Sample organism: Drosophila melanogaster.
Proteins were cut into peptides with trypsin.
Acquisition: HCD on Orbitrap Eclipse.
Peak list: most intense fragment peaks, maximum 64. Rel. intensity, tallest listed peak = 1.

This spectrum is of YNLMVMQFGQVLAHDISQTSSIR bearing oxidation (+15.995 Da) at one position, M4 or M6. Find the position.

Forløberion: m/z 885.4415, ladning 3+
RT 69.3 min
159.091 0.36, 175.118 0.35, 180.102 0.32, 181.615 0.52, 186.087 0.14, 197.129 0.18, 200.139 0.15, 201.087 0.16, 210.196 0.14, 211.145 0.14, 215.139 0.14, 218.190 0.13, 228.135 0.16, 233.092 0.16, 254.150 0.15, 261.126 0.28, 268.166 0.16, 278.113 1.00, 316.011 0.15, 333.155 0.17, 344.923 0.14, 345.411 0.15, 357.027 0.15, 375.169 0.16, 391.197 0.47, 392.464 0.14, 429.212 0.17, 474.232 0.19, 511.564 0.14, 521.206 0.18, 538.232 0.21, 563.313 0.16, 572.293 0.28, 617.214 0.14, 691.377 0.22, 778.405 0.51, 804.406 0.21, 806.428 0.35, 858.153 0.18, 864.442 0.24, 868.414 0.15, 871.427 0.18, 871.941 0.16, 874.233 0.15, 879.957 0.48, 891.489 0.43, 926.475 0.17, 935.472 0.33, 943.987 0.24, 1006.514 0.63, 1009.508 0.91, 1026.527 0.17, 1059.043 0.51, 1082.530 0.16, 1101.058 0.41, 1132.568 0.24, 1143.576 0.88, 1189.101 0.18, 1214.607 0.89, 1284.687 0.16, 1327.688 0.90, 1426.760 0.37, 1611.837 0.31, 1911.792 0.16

Supporting ion data: b4 at 538.232, y18++ at 1009.508 and y19++ at 1059.043. Fit: M4, not M6. With the modification at M4, the peptide reads YNLM[Oxidation]VMQFGQVLAHDISQTSSIR.

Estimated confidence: confident
Ion assignments: 175.118 y1, 186.087 int(GQ), 200.139 int(NL-CO), 228.135 int(NL), 261.126 int(LM[Oxidation]), 278.113 b2, 333.155 int(QFG), 375.169 int(NLM[Oxidation]), 391.197 b3, 474.232 b4-CH4SO, 521.206 b4-NH3, 538.232 b4, 563.313 y5, 572.293 y10++, 691.377 y6, 778.405 y7, 806.428 y15++, 879.957 y16++, 891.489 y8, 935.472 y17-NH3++, 943.987 y17++, 1006.514 y9, 1009.508 y18++, 1059.043 y19++, 1132.568 y20++, 1143.576 y10, 1189.101 y21++, 1214.607 y11, 1327.688 y12, 1426.760 y13, 1611.837 y15